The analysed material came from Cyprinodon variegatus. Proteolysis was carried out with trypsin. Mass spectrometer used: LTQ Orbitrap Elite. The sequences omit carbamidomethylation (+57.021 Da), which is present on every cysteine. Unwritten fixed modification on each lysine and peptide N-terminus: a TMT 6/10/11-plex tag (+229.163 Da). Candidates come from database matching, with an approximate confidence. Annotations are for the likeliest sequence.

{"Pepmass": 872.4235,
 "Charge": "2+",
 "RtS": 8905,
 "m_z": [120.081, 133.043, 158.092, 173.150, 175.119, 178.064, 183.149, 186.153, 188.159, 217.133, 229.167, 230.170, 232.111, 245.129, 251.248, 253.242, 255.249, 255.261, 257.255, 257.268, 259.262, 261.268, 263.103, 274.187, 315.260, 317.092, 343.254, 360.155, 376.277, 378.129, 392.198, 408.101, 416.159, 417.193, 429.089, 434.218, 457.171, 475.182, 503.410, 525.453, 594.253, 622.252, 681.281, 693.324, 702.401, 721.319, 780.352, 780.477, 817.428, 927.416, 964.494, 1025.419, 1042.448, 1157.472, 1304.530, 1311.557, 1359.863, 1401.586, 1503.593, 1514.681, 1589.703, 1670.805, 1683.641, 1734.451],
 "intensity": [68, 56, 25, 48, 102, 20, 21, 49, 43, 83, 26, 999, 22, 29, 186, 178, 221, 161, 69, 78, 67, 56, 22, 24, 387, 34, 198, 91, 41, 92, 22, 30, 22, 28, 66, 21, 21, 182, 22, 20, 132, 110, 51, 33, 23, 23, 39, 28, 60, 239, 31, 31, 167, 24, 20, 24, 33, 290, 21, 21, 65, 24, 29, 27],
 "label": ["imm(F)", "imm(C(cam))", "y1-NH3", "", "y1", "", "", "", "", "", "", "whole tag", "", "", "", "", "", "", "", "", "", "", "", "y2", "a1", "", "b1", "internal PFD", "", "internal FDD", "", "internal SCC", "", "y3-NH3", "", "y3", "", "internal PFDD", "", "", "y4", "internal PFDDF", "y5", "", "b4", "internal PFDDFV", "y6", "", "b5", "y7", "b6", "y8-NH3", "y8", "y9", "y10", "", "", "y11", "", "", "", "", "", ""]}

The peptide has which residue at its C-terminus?
Residue: arginine (R).

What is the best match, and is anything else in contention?
IPFDDFVSCCVR, 99%

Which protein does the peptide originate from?
Sorcin (A0A3Q2E6R1), residues 98 to 109.